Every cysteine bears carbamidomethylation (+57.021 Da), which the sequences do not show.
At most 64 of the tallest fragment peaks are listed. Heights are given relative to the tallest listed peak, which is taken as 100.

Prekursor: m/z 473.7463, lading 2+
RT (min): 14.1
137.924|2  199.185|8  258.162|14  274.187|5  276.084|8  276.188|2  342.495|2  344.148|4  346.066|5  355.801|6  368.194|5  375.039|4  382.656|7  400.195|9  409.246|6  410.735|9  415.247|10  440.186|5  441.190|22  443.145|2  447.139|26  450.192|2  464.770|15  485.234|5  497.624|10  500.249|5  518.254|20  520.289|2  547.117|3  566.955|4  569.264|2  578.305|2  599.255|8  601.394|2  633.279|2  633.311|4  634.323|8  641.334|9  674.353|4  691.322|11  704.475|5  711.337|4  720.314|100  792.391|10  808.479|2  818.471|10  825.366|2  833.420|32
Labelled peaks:
* 274.187 = y2 +VR
* 518.254 = y4 +ED
* 633.279 = y5 +D
* 720.314 = y6 +S
* 500.249 = y4-H2O
* 344.148 = int(EDV)
* 447.139 = int(SDED)
Top candidate: LLSDEDVR
Conf.: near certain
Runners-up: nothing close
PTMs: none
Cleavages seen: 4 of 7
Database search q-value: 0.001
Protein match: Neutrophil cytosol factor 4 (JEQ12_014803, A0A6P3EB22)
Observed mass: 945.478 Da

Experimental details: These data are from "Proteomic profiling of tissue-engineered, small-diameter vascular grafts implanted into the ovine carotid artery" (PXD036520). Biological source: Ovis aries. Proteomic profiling of biodegradable small-diameter tissue-engineered vascular grafts explanted from the sheep carotid artery after long-term implantation, to find molecular signatures of graft remodelling or failure. Grafts are compared with intact contralateral carotid arteries from the same animals. Proteins were digested with trypsin. The mass spectrometer was timsTOF Pro.